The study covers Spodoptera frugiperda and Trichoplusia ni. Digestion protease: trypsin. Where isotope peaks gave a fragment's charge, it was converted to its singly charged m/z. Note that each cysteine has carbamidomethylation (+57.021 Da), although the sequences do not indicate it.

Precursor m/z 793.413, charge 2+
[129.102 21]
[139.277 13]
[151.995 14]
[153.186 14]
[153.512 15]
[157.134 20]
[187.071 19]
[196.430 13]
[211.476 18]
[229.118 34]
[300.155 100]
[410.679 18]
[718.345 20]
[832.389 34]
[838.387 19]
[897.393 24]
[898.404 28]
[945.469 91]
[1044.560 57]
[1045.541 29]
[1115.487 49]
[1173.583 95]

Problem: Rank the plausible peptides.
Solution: {"IDAIEVINNINDSR": "very strong"}

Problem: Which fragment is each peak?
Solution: 187.071 is int DA, 229.118 is b2+, 300.155 is b3+, 718.345 is y6+, 832.389 is y7+, 945.469 is y8+, 1173.583 is y10+